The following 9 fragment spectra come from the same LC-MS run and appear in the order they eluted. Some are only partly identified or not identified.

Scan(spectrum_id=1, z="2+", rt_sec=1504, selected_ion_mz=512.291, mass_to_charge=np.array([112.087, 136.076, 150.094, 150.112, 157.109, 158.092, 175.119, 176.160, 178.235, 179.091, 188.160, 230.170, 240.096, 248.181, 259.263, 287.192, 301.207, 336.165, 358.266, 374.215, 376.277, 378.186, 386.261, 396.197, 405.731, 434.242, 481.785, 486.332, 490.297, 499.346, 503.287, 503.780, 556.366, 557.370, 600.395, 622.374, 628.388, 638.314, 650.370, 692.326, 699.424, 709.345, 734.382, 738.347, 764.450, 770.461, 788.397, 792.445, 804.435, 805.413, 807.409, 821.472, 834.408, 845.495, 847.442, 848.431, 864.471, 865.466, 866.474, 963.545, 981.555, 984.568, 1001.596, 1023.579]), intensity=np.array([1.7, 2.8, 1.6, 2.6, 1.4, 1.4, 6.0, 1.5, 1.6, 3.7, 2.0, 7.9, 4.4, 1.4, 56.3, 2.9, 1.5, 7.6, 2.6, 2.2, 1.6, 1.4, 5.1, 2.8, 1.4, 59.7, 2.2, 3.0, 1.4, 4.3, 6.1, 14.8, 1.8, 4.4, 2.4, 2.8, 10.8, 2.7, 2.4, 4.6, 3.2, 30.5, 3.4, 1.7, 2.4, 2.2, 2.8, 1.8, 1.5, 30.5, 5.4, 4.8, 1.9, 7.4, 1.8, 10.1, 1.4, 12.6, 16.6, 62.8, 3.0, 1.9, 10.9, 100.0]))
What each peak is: 1023.579 -> parent; 503.780 -> parent-NH3^2; 230.170 -> intact tag; 503.287 -> parent-H2O^2; 175.119 -> y1; 386.261 -> b2; 499.346 -> b3; 287.192 -> b1; 622.374 -> a4; 358.266 -> a2; 764.450 -> a6; 650.370 -> b4; 374.215 -> y4; 792.445 -> b6; 112.087 -> imm. R-NH3; 158.092 -> y1-NH3; 157.109 -> y1-H2O
Rank 1: [+229.1629]-GVIEAAGR + a sodium ion in place of a proton (+21.982 Da) (site open)
How sure: 0.40
Lower-ranked matches: none
Precursor neutral mass: 1022.567 Da

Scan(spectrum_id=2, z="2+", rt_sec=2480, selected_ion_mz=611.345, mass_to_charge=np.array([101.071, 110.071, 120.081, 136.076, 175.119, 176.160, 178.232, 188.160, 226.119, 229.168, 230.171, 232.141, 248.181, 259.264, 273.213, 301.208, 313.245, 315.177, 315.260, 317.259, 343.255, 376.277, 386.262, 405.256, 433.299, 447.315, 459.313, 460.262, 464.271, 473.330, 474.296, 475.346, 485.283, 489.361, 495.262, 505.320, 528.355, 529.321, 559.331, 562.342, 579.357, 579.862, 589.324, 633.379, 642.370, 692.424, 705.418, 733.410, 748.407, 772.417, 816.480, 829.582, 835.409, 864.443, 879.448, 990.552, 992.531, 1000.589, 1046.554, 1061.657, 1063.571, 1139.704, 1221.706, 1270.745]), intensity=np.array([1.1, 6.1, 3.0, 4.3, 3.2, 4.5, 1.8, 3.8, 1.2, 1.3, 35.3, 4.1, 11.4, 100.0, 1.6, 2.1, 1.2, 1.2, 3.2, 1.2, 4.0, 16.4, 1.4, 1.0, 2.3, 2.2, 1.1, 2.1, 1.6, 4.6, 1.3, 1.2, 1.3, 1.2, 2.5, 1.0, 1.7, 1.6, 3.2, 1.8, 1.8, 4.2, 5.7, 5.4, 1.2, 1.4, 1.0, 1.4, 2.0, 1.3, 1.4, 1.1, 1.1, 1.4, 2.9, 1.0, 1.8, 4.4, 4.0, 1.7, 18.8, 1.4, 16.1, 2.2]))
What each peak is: 230.171 -> intact tag; 376.277 -> y1; 589.324 -> b3; 633.379 -> y4; 343.255 -> b1; 315.260 -> a1; 879.448 -> y6; 748.407 -> y5; 562.342 -> y3; 474.296 -> b2; 505.320 -> y2
Rank 1: [+229.1629]-LMN[+0.9840]AGEK[+229.1629]
How sure: 0.90
Lower-ranked matches: none
Calculated mass: 1220.6841 Da
Bond coverage: 6 of 6
Precursor neutral mass: 1220.675 Da

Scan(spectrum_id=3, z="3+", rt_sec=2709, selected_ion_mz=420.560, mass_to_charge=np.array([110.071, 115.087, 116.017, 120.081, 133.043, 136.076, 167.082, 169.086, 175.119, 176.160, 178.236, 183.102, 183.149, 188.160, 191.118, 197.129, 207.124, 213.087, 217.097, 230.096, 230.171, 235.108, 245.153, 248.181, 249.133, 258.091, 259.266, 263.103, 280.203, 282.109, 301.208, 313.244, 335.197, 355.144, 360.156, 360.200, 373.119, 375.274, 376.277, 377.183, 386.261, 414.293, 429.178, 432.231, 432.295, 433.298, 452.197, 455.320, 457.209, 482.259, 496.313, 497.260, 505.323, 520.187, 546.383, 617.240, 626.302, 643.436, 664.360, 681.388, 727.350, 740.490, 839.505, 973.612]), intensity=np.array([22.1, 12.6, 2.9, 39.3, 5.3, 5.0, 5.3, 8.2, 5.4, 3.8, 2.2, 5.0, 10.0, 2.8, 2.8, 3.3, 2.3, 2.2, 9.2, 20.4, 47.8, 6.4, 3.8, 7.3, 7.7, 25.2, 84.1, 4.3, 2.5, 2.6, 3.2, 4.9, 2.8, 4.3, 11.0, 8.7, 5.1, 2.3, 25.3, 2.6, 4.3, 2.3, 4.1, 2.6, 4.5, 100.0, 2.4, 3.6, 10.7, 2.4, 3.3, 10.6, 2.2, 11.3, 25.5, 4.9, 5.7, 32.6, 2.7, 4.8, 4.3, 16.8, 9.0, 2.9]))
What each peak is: 433.298 -> y2; 230.171 -> intact tag; 120.081 -> imm. F; 643.436 -> y4; 546.383 -> y3; 376.277 -> y1; 740.490 -> y5; 520.187 -> b4; 360.156 -> b3; 235.108 -> a2; 133.043 -> imm. C(cam); 373.119 -> int(DPC[+57.0215]); 617.240 -> b5; 355.144 -> int(PC[+57.0215]P); 263.103 -> b2; 452.197 -> int(PC[+57.0215]PP)
Rank 1: FDPC[+57.0215]PPIGK[+229.1629]
How sure: 0.99
Lower-ranked matches: none
Calculated mass: 1258.6583 Da
Bond coverage: 7 of 8
Precursor neutral mass: 1258.658 Da

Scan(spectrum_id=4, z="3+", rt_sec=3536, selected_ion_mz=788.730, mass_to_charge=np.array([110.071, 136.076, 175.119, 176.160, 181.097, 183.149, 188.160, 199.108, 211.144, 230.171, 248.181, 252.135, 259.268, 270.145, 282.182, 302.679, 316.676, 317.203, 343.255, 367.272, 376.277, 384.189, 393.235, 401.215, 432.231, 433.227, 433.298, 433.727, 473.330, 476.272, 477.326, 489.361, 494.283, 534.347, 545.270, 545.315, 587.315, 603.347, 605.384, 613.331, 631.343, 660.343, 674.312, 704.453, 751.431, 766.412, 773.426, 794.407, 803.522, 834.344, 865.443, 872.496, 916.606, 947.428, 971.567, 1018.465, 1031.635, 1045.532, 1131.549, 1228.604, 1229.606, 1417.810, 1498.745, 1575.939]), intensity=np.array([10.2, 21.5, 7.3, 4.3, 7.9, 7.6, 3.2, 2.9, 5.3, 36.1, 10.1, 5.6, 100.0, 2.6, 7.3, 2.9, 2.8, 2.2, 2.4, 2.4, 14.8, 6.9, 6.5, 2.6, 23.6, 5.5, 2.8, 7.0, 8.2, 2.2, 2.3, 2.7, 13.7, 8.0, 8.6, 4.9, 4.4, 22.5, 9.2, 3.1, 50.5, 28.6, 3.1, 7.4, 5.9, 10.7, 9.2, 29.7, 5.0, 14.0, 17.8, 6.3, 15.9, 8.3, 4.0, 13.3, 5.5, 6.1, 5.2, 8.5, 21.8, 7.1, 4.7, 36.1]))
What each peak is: 631.343 -> b3; 230.171 -> intact tag; 794.407 -> b4; 603.347 -> a3; 1229.606 -> y11 M+1; 136.076 -> imm. Y; 865.443 -> b5; 834.344 -> y7; 494.283 -> b2; 1018.465 -> y9; 766.412 -> a4; 110.071 -> imm. H; 545.270 -> y5; 1228.604 -> y11; 947.428 -> y8; 175.119 -> y1; 282.182 -> int(APL); 433.727 -> b5^2 M+1; 384.189 -> y3-NH3; 393.235 -> b1; 1045.532 -> b7-H2O; 252.135 -> int(APT-H2O); 433.227 -> b5^2; 1131.549 -> y10; 674.312 -> y6; 613.331 -> b3-H2O; 270.145 -> int(APT); 401.215 -> y3; 476.272 -> b2-H2O
Rank 1: [+229.1629]-YTHYAPTAPLAIC[+57.0215]EGSPER via the M+2 peak
How sure: 0.99
Lower-ranked matches: none
Calculated mass: 2361.1626 Da
Bond coverage: 14 of 18
Precursor neutral mass: 2363.168 Da (M+2 peak)

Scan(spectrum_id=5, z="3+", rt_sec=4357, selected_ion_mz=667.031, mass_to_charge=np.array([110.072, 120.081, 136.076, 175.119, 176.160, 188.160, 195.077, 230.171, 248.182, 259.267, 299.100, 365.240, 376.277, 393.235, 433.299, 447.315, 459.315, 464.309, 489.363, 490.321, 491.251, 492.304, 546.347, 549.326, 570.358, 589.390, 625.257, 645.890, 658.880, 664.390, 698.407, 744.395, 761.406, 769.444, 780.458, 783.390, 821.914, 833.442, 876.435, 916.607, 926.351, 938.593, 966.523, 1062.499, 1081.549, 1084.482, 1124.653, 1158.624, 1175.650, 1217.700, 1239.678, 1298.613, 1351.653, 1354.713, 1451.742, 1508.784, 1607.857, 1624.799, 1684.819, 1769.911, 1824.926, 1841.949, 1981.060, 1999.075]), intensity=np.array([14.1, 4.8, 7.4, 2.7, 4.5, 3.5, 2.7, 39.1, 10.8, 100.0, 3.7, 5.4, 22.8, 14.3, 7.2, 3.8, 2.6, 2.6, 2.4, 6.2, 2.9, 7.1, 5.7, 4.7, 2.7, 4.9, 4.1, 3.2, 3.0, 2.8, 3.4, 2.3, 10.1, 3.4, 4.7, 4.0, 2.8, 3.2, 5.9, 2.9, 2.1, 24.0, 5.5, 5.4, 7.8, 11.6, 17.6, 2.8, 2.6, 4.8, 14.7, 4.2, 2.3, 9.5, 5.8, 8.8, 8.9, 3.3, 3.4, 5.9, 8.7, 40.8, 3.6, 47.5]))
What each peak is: 230.171 -> intact tag; 376.277 -> y1; 1124.653 -> y8; 1239.678 -> y9; 393.235 -> b1; 136.076 -> imm. Y; 492.304 -> b2; 490.321 -> y2; 365.240 -> a1; 589.390 -> y3; 549.326 -> b3; 916.607 -> y6; 464.309 -> a2
Rank 1: [+229.1629]-YVGPNDADITLVNK[+229.1629], carrying a sodium ion in place of a proton (+21.982 Da) at an undetermined site
How sure: 0.90
Lower-ranked matches: none
Precursor neutral mass: 1998.071 Da

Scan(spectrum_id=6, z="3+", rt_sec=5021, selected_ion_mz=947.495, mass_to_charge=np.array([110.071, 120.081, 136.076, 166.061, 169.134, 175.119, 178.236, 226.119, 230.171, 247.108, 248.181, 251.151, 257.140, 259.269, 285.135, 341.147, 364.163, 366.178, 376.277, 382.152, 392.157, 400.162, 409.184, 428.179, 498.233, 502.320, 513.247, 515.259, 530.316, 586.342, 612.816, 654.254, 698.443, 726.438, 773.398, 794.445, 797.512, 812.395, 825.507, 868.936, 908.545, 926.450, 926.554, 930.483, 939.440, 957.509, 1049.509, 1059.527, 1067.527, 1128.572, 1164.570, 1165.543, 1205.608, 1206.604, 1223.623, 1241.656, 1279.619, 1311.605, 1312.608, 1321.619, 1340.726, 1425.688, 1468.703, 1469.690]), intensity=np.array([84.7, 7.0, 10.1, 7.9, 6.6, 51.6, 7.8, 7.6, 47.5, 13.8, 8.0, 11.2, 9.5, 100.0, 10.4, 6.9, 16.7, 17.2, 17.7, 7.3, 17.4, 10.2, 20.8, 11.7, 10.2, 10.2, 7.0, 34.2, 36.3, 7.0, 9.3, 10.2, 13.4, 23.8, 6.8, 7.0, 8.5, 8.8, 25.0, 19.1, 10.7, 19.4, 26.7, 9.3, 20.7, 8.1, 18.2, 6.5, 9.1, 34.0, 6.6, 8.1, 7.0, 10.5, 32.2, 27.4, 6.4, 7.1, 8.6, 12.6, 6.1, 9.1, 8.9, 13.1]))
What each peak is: 175.119 -> y1; 230.171 -> intact tag; 530.316 -> b3; 1128.572 -> y9; 1241.656 -> y10; 926.554 -> b7; 825.507 -> b6; 726.438 -> b5; 1049.509 -> y18-NH3^2; 698.443 -> a5; 428.179 -> int(PSQD); 908.545 -> b7-H2O; 502.320 -> a3; 136.076 -> imm. Y; 612.816 -> y10-NH3^2; 797.512 -> a6; 957.509 -> y7; 794.445 -> y6; 1340.726 -> y11
Rank 1: DGK[+229.1629]PVVTPSQDM[+15.9949]VLGNYYLTLER
How sure: 0.90
Lower-ranked matches: none
Calculated mass: 2839.4629 Da
Bond coverage: 10 of 22
Precursor neutral mass: 2839.463 Da

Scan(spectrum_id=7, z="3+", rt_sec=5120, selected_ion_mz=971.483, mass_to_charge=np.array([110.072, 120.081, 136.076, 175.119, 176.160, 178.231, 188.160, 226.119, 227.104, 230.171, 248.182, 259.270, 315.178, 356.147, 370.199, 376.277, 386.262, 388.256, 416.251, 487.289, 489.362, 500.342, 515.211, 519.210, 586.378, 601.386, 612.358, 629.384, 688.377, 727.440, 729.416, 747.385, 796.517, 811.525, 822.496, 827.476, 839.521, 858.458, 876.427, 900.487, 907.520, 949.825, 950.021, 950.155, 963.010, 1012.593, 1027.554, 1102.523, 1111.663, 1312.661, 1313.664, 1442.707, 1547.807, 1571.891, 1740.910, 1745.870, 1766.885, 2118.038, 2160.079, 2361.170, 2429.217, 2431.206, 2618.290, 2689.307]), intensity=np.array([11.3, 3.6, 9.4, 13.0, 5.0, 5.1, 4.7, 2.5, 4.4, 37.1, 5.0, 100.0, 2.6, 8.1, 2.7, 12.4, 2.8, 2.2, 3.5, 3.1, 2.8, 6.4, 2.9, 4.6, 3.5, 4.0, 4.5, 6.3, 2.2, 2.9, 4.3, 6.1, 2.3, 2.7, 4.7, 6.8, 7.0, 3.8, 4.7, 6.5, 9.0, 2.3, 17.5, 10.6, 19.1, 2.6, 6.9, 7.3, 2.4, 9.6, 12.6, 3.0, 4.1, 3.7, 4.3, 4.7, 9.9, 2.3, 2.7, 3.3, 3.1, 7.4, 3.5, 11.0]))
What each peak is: 230.171 -> intact tag; 175.119 -> y1; 136.076 -> imm. Y; 1027.554 -> y10; 729.416 -> b4; 858.458 -> b5; 416.251 -> b1; 2429.217 -> b20-CH4SO; 487.289 -> b2; 388.256 -> a1; 688.377 -> y7
Rank 1: [+229.1629]-WALEETGM[+15.9949]AEYAERPIEALSGGQR via the M+3 peak
How sure: 0.90
Lower-ranked matches: none
Calculated mass: 2908.4228 Da
Bond coverage: 7 of 23
Precursor neutral mass: 2911.427 Da (M+3 peak)

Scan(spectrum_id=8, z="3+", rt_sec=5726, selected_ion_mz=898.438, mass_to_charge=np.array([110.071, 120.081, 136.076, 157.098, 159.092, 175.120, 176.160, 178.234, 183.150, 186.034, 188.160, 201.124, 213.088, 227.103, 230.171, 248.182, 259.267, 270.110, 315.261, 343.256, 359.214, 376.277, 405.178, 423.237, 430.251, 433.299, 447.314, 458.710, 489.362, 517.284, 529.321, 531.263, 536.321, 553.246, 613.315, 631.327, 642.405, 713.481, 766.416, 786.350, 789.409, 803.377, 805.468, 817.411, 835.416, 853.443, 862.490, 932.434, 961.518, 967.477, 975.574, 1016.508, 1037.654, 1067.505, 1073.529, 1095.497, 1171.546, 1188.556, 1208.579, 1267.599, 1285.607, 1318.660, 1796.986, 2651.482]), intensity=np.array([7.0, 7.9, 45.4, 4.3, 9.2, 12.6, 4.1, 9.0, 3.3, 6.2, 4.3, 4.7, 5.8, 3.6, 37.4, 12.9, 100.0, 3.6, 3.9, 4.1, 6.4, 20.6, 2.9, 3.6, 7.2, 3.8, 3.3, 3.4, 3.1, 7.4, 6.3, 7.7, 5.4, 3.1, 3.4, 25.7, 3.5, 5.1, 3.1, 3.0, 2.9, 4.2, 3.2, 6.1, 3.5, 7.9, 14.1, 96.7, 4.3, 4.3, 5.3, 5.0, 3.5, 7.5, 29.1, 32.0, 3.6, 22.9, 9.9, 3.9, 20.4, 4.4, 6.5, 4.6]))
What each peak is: 932.434 -> b6; 136.076 -> imm. Y; 230.171 -> intact tag; 1095.497 -> b7; 1073.529 -> y9; 631.327 -> b4; 1188.556 -> y10; 1285.607 -> y11; 175.120 -> y1; 1208.579 -> b8; 159.092 -> imm. W; 120.081 -> imm. F; 853.443 -> y7; 1067.505 -> a7; 517.284 -> b3; 430.251 -> b2; 359.214 -> b1; 817.411 -> b5; 213.088 -> int(PN[+0.9840]); 536.321 -> y4; 1016.508 -> y8; 201.124 -> int(IS); 1267.599 -> y11-H2O; 270.110 -> int(PN[+0.9840]G); 423.237 -> y3; 613.315 -> b4-H2O; 766.416 -> y6; 789.409 -> a5
Rank 1: [+229.1629]-EASNWDYLISPN[+0.9840]GYSTEIFTR
How sure: 0.90
Lower-ranked matches: none
Calculated mass: 2692.2860 Da
Bond coverage: 17 of 20
Precursor neutral mass: 2692.292 Da

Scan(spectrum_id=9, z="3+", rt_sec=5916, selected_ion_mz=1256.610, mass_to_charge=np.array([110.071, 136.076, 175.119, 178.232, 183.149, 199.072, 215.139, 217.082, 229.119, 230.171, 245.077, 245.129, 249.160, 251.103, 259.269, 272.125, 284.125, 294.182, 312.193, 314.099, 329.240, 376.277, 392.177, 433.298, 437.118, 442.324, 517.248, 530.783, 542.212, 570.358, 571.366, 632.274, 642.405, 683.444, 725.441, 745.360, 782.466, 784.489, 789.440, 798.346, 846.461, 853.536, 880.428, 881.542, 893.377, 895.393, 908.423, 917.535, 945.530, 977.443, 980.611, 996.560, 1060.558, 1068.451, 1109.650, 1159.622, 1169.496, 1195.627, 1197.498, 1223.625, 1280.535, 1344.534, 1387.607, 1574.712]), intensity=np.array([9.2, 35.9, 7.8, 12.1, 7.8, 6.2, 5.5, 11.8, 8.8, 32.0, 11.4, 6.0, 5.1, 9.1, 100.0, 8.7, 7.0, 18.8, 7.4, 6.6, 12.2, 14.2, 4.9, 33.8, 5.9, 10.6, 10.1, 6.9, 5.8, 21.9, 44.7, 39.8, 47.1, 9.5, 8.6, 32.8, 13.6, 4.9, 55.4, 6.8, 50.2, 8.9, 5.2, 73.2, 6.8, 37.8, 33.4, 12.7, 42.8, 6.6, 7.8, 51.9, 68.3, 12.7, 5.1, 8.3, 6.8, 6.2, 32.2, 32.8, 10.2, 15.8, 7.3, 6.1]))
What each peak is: 881.542 -> y6; 571.366 -> y3 M+1; 632.274 -> b4; 136.076 -> imm. Y; 433.298 -> y2; 908.423 -> b6; 745.360 -> b5; 1197.498 -> b8; 230.171 -> intact tag; 570.358 -> y3; 294.182 -> int(PLT-H2O); 1344.534 -> b9; 376.277 -> y1; 1068.451 -> b7; 1280.535 -> b9-CH4SO; 517.248 -> b3; 683.444 -> y4; 110.071 -> imm. H; 272.125 -> int(AQ[+0.9840]A); 980.611 -> y7; 312.193 -> int(PLT); 1169.496 -> a8; 437.118 -> int(C[+57.0215]EM[+15.9949]); 880.428 -> a6; 1109.650 -> y8; 784.489 -> y5
Rank 1: [+229.1629]-DGDDIYC[+57.0215]EM[+15.9949]PLTFAQ[+0.9840]AALGDEVEVPTLHGK[+229.1629] via the M+1 peak
How sure: 0.45
Lower-ranked matches: [+229.1629]-DGDDIYC[+57.0215]EM[+15.9949]PLTFAQAALGDEVEVPTLHGK[+229.1629] via the M+2 peak (prob. 0.45)
Precursor neutral mass: 3766.808 Da (M+1 peak)

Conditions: Organism(s): Bacillus subtilis PY79. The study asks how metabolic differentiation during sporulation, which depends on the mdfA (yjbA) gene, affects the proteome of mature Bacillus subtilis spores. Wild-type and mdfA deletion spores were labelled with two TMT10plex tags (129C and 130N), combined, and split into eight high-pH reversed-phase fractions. Sample details: strain: PY79; material: mature spores; extract: high pH reversed-phase peptide fraction; fraction: 3. Enzyme: trypsin. What were the spectra measured on? Orbitrap Fusion.